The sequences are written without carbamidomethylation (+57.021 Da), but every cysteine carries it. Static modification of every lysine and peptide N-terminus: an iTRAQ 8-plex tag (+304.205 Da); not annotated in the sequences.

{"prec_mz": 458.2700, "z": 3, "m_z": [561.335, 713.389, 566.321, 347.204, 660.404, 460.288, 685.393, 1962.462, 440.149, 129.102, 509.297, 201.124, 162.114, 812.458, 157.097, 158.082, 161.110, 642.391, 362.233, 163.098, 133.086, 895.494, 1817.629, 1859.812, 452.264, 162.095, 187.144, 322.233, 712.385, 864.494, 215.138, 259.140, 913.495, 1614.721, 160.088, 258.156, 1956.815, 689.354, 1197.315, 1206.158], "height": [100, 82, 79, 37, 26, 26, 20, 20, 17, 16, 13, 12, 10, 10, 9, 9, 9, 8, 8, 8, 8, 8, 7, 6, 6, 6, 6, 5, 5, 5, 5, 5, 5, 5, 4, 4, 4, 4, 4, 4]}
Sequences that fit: {"GFGFVTLATR": "99%"}
Precursor mass error: +4.7 ppm | Backbone bonds with an ion: 7 of 9 | Measured neutral mass: 1371.788 Da | Order not fixed by the main ion series: A8-R10
Peak labels:
int(TL-28): 187.144
int(VT): 201.124
int(TL): 215.138
y2-18: 258.156
y2-17: 259.140
y3: 347.204
b1: 362.233
prec-18^3+: 452.264
y4: 460.288
b2: 509.297
y5: 561.335
b3: 566.321
y6-18: 642.391
y6: 660.404
a4: 685.393
b4: 713.389
b5: 812.458
y8: 864.494
b6-18: 895.494
b6: 913.495

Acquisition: Sample species: Phaeodactylum tricornutum. Instrument used: LTQ Orbitrap Velos.